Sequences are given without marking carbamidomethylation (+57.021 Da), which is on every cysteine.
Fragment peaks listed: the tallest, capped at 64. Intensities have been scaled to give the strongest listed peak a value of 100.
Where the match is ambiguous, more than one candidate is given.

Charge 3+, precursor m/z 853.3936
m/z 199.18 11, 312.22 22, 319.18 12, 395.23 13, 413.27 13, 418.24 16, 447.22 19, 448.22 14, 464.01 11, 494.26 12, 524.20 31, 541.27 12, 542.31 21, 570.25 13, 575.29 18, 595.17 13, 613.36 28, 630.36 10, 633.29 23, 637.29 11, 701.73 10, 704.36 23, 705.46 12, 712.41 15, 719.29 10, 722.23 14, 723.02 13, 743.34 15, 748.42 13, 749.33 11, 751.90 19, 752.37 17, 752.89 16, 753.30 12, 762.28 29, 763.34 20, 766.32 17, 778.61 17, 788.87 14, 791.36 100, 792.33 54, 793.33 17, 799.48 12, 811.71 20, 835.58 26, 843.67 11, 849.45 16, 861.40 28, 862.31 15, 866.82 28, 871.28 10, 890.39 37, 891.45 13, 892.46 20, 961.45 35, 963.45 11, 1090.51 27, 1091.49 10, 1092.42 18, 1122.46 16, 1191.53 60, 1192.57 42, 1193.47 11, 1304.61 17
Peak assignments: 319.18 -> y3; 418.24 -> y4; 762.28 -> y7; 861.40 -> y8; 791.36 -> y15^2; 961.45 -> y18^2; 524.20 -> b5; 637.29 -> b6; 766.32 -> b7; 1122.46 -> b11; 849.45 -> b16^2; 1304.61 -> b13-18; 719.29 -> b14^2 or y13^2; 890.39 -> b17-18^2 or b17-17^2; 862.31 -> y8 M+1
Peptide call: SNQGHIEPDGSLSDM(ox)LVSQEVGDK 0.90
Modifications: oxidation on M15
Formula: C104H168N30O43S
Mass error: -0.5 ppm
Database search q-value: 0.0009
Source protein: Sulfotransferase (Tery_0274, Q119R8)
Residues: 249-272
Species: Trichodesmium erythraeum

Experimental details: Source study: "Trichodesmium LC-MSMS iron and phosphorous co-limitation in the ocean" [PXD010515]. The specimen is from Trichodesmium erythraeum IMS101. Protease: trypsin. Instrument of acquisition: Orbitrap Fusion. MS2 resolution: low (0.5 m/z tolerance).